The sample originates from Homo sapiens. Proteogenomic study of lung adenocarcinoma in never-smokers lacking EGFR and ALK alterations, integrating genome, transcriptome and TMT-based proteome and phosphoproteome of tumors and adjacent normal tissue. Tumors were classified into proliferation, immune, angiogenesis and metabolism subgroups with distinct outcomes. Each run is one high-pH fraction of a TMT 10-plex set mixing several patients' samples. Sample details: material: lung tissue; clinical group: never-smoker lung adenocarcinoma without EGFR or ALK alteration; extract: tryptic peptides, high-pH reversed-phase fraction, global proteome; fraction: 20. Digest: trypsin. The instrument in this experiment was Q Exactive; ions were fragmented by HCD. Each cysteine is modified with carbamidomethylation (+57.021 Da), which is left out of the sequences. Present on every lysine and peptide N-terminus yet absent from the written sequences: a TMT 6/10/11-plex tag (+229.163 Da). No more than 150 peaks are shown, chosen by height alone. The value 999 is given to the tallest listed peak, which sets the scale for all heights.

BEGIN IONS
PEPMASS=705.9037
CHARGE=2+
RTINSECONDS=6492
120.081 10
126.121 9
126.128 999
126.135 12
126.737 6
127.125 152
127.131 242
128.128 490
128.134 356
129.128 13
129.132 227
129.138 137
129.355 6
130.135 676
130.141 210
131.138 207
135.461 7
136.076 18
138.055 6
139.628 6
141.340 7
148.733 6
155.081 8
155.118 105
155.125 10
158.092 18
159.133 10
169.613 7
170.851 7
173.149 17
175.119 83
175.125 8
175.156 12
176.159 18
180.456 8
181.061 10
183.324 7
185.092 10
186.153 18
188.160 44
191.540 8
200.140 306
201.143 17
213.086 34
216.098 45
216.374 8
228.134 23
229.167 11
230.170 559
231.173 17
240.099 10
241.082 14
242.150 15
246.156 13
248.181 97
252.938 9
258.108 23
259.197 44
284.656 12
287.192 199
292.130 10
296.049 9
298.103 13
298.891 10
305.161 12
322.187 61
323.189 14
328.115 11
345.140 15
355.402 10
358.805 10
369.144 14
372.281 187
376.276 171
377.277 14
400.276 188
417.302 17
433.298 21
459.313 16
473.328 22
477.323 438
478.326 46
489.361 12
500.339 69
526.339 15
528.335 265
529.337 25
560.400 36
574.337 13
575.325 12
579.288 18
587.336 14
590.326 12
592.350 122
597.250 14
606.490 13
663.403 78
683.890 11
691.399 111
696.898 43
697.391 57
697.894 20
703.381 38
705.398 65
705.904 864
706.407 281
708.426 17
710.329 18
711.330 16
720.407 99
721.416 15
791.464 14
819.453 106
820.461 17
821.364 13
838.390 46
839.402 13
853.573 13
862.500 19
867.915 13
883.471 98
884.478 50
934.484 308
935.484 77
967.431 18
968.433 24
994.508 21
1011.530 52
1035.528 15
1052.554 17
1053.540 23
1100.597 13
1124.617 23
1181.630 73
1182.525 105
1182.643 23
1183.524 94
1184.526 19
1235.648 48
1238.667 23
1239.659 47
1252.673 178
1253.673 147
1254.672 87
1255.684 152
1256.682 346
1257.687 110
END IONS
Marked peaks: y1 +K (376.28); y2 +T (477.32); y3 +D (592.35); y4 +Q (720.41); y5 +Y (883.47); y6 +Q (1011.53); y7 +L (1124.62); b1 +G (287.19); b2 +L (400.28); b3 +Q (528.34); b4 +Y (691.40); b5 +Q (819.45); b6 +D (934.48); b7 +T (1035.53); y2-H2O (459.31); y3-H2O (574.34); y3-NH3 (575.33); y4-NH3 (703.38); y6-NH3 (994.51); a1 (259.20); a2 (372.28); a3 (500.34); a4 (663.40); a5 (791.46); precursor-H2O++ (696.90); precursor-NH3++ (697.39); precursor++ (705.90); int. LQ (242.15); int. QY (292.13); int. QDT (345.14); Y immonium (136.08); tag ion (230.17); tag reporter (126.12); tag reporter (126.13); tag reporter (126.14); tag reporter (127.13); tag reporter (127.13); tag reporter (128.13); tag reporter (128.13); tag reporter (129.13); tag reporter (129.13); tag reporter (129.14); tag reporter (130.14); tag reporter (130.14); tag reporter (131.14); tag ion 13C (231.17); y1 13C (377.28); y2 13C (478.33); b3 13C (529.34); precursor-NH3++ 13C (697.89); precursor++ 13C (706.41); y4 13C (721.42); b5 13C (820.46); y5 13C (884.48); b6 13C (935.48)
Putative peptide: GLQYQDTK
Match confidence: 0.99
Monoisotopic mass: 1409.7920 Da
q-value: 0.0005
Protein match: Moesin (MSN, P26038)
Position in protein: 46-53
Species: Homo sapiens
Measured neutral mass: 1409.793 Da